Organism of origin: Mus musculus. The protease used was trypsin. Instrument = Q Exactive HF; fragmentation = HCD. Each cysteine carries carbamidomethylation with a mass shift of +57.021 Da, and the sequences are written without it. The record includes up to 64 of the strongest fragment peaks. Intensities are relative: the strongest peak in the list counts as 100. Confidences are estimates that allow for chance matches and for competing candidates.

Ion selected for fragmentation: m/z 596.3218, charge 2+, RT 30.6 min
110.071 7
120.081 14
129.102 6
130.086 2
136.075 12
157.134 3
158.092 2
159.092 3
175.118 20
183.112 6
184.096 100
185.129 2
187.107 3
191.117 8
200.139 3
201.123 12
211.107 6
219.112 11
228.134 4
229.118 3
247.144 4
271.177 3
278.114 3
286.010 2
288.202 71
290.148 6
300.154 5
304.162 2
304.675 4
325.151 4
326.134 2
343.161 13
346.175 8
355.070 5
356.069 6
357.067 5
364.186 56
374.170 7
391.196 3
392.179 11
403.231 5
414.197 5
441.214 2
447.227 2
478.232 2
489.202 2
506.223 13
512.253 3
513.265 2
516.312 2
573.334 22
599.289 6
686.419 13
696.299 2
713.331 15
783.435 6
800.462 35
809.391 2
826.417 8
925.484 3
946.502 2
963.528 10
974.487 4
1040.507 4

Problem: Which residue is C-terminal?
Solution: Arginine, R.

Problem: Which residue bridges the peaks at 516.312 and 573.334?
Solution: Delta = 57.022; match: glycine (G) (residue mass 57.021).

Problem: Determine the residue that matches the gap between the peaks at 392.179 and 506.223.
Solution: The two peaks differ by 114.044; this matches asparagine (N), residue mass 114.043.

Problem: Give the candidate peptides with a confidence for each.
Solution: {"K(succ)YNLGLDLR": "fairly confident, 90%"}

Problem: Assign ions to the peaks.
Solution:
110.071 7 ?
120.081 14 ?
129.102 6 ?
130.086 2 ?
136.075 12 Y immonium
157.134 3 ?
158.092 2 y1-NH3+
159.092 3 ?
175.118 20 y1+
183.112 6 ?
184.096 100 ?
185.129 2 ?
187.107 3 ?
191.117 8 ?
200.139 3 int. NL-CO
201.123 12 a1+
211.107 6 ?
219.112 11 ?
228.134 4 int. NL
229.118 3 int. LD
247.144 4 ?
271.177 3 y2-NH3+
278.114 3 int. YN
286.010 2 ?
288.202 71 y2+
290.148 6 ?
300.154 5 ?
304.162 2 ?
304.675 4 ?
325.151 4 ?
326.134 2 ?
343.161 13 ?
346.175 8 ?
355.070 5 ?
356.069 6 ?
357.067 5 ?
364.186 56 a2+
374.170 7 b2-H2O+
391.196 3 int. YNL
392.179 11 b2+
403.231 5 y3+
414.197 5 ?
441.214 2 ?
447.227 2 ?
478.232 2 a3+
489.202 2 b3-NH3+
506.223 13 b3+
512.253 3 ?
513.265 2 ?
516.312 2 y4+
573.334 22 y5+
599.289 6 ?
686.419 13 y6+
696.299 2 ?
713.331 15 ?
783.435 6 y7-NH3+
800.462 35 y7+
809.391 2 ?
826.417 8 ?
925.484 3 ?
946.502 2 y8-NH3+
963.528 10 y8+
974.487 4 ?
1040.507 4 ?

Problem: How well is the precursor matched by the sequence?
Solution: The theoretical value, m/z 596.3220, yields a relative error of -0.4 ppm.

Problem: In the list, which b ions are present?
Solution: b2 and b3.